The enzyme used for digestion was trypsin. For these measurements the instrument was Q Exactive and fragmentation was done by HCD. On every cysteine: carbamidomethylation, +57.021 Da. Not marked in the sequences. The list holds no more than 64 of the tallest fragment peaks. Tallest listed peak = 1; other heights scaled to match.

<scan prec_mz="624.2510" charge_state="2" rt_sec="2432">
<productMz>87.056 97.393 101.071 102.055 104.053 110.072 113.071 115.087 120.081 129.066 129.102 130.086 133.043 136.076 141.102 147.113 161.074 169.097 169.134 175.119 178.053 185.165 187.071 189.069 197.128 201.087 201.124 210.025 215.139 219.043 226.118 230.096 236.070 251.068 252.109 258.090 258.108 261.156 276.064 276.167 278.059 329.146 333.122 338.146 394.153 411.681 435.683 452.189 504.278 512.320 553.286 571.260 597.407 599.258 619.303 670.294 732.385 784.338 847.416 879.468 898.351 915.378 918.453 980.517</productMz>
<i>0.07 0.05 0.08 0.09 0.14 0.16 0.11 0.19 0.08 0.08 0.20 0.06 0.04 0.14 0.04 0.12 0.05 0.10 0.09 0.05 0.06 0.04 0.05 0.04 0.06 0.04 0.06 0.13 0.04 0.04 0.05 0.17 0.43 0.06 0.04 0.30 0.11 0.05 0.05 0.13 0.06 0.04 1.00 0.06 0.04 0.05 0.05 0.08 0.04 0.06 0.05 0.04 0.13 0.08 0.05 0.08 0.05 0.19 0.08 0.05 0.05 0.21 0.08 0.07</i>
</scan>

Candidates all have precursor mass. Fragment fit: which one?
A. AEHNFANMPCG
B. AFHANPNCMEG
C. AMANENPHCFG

Choose A, AEHNFANMPCG.

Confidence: almost certain
Peaks accounted for:
87.056: Imm-N
102.055: Imm-E
104.053: Imm-M
110.072: Imm-H
120.081: Imm-F
133.043: Imm-C(cam)
201.087: b2
236.070: y2
333.122: y3
338.146: b3
452.189: b4
571.260: a5
599.258: b5
670.294: b6
784.338: b7
898.351: b8-NH3
915.378: b8